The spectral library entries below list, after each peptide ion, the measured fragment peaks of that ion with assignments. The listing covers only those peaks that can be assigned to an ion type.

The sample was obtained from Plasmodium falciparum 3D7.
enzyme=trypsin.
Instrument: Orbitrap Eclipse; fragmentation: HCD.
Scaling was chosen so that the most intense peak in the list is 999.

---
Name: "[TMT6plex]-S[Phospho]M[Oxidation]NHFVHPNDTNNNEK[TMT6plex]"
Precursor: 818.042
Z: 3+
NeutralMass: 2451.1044
data:
  1275.620: 134  # y9 isotope
  1274.617: 123  # y9
  1258.596: 65  # y9-NH3 isotope
  1257.594: 65  # y9-NH3
  1177.565: 57  # y8
  1064.525: 55  # y7 isotope
  1063.521: 54  # y7
  948.495: 98  # y6
  847.447: 87  # y5
  844.395: 70  # b5-H3PO4
  830.420: 54  # y5-NH3
  733.404: 97  # y4
  731.308: 50  # b4-CH4SO
  697.331: 91  # b4-H3PO4
  619.361: 136  # y3
  505.318: 118  # y2
  487.308: 54  # y2-H2O
  398.156: 59  # b4++
  376.276: 407  # y1
  349.168: 45  # b4-H3PO4++
  327.130: 82  # internal PND
  230.170: 999  # whole tag
  120.081: 113  # immonium F
  110.071: 585  # immonium H
ID confidence: 99%

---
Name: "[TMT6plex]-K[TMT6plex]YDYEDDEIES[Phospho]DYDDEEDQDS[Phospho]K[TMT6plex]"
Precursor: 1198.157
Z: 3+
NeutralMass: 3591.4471
data:
  1516.718: 59  # b8
  1387.675: 122  # b7
  1272.648: 67  # b6
  1061.494: 59  # y7-H3PO4
  932.451: 69  # y6-H3PO4
  914.440: 44  # b11-H3PO4++
  865.517: 218  # b3
  803.409: 97  # y5-H3PO4
  758.864: 189  # b8++
  750.491: 37  # b2
  694.342: 530  # b7++
  688.382: 148  # y4-H3PO4
  685.337: 56  # b7-H2O++
  636.829: 189  # b6++
  587.428: 158  # b1
  579.316: 70  # b5++
  560.324: 169  # y3-H3PO4
  559.433: 61  # a1
  514.795: 58  # b4++
  445.297: 237  # y2-H3PO4
  433.263: 599  # b3++
  376.276: 269  # y1
  294.218: 44  # b1++
  279.097: 37  # internal YD
  259.092: 60  # internal EE
  251.102: 54  # internal YD-CO
  245.077: 40  # internal ED
  241.082: 45  # internal EE-H2O
  231.061: 40  # internal DD
  230.170: 999  # whole tag
  136.076: 248  # immonium Y
ID confidence: 85%
Lower-ranked matches: [TMT6plex]-K[TMT6plex]YDYEDDEIESDY[Phospho]DDEEDQDS[Phospho]K[TMT6plex] (confidence 15%)